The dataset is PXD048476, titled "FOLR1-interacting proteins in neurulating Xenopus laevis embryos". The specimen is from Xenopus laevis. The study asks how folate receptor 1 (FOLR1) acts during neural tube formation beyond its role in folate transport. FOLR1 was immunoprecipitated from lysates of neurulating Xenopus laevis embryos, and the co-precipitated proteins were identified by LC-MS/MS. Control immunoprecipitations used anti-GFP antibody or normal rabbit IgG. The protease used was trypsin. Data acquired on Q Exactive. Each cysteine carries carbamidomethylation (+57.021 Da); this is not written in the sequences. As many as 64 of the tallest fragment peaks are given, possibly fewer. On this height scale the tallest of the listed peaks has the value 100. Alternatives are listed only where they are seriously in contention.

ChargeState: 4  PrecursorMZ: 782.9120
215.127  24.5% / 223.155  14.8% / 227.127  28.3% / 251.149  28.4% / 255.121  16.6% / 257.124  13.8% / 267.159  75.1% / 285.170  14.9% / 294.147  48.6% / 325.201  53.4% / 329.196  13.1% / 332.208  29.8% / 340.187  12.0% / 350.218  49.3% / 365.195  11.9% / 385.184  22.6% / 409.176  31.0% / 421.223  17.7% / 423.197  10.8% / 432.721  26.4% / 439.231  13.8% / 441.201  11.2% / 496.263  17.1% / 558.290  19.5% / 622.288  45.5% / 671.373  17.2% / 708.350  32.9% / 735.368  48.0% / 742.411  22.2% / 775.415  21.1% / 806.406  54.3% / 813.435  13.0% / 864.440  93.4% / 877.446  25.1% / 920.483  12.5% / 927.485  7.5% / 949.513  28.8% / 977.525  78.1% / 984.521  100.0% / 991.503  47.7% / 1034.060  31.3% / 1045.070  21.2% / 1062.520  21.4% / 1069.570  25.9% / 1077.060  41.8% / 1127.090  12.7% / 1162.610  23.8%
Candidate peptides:
#1 HIVPTCVGLPLEIATHSAAVANAALNVDM(+15.99)K: fairly high, 90%
Explained intensity: 66%
Cleavages seen: 14 of 29
Precursor neutral mass: 3127.619 Da
Assignments: 294.147 [y2], 409.176 [y3], 622.288 [y5], 735.368 [y6], 806.406 [y7], 877.446 [y8], 439.231 [y8^2], 991.503 [y9], 1062.520 [y10], 251.149 [b2], 350.218 [b3], 708.350 [b6], 864.440 [b8], 432.721 [b8^2], 977.525 [b9], 984.521 [b19^2], 1034.060 [b20^2], 1069.570 [b21^2], 558.290 [y5-CH4SO], 671.373 [y6-CH4SO], 742.411 [y7-CH4SO], 927.485 [y9-CH4SO], 332.208 [b3-H2O], 223.155 [a2], 257.124 [internal ANA], 340.187 [internal PLE]